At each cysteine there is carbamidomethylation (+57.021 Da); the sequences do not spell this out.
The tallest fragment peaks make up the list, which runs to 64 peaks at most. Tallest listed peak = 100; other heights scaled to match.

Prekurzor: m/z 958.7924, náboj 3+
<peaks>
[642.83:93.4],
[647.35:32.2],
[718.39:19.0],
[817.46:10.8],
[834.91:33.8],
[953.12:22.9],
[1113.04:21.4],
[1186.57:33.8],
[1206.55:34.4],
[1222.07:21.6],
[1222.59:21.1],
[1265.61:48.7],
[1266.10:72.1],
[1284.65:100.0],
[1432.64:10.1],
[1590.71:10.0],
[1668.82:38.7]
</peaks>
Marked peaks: 647.35 (y5), 718.39 (y6), 817.46 (y7), 1284.65 (y12), 642.83 (y12 2+), 1668.82 (y16), 834.91 (y16 2+), 1113.04 (y21 2+), 1186.57 (y22 2+), 1222.07 (y23 2+), 1265.61 (y24 2+), 1206.55 (b11), 1432.64 (b13), 1590.71 (b15), 953.12 (precursor-NH3 3+)
Sequence: TDKSAFSFQGHPEASPGPTDVAPLFDR
P(correct): 90%
Mods: none | Chemical formula: C128H188N34O42 | Precursor mass error: -2.3 ppm | Intensity explained: 85% | Bonds covered: 10 of 26 | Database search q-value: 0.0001 | Neutral mass: 2873.355 Da | Order not fixed by the main ion series: T1-K3, S7-H11, P12-E13, A14-S15, P16-D20, P23-R27

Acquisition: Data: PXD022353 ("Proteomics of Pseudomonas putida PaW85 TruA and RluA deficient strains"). Origin (species): Pseudomonas putida KT2440. Sample conditions: strain: PaW85 (KT2440 isogenic); material: whole cells; genotype: truA deletion; medium: M9 glucose + casamino acids; time: mid-log phase. Digestion was done with trypsin. Which instrument? LTQ Orbitrap XL.